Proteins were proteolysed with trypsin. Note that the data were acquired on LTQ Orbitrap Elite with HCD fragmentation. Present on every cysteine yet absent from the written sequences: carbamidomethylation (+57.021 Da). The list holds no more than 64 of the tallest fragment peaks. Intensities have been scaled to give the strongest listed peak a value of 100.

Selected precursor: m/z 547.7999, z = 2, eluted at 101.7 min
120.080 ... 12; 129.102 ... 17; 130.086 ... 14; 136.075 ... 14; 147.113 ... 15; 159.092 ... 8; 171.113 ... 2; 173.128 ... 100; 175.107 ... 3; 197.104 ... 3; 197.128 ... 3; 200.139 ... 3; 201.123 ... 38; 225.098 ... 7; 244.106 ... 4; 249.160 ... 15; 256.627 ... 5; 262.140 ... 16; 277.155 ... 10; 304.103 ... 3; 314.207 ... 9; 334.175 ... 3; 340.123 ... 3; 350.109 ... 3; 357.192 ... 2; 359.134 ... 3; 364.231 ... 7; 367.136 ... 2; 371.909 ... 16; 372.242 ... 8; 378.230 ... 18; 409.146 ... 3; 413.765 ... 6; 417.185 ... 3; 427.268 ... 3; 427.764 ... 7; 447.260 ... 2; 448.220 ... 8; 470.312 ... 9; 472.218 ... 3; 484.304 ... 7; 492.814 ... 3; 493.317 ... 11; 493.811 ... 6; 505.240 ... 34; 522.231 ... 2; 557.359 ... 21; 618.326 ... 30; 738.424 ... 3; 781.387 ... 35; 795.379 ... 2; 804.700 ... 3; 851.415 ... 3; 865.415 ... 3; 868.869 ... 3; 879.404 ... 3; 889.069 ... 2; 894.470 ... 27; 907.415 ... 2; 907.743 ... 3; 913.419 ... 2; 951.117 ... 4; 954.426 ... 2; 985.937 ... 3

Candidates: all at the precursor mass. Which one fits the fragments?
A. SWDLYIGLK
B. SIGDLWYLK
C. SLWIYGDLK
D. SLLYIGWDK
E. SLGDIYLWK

Option D: SLLYIGWDK. A count of matched b and y ions gives 1 for A, 3 for B, 3 for C, 9 for D and 3 for E.

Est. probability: 0.99
Assignments:
y1 147.113
y2 262.140
y3 448.220
y4 505.240
y5 618.326
y6 781.387
y7 894.470
b2 201.123
b3 314.207
y1-18 129.102
y1-17 130.086
a2 173.128
int. IG 171.113
int. GW 244.106
int. LY-28 249.160
int. LY 277.155
int. YIG 334.175
int. IGW 357.192
int. GWD 359.134
int. LYIG 447.260
int. IGWD 472.218
imm Y 136.075
imm W 159.092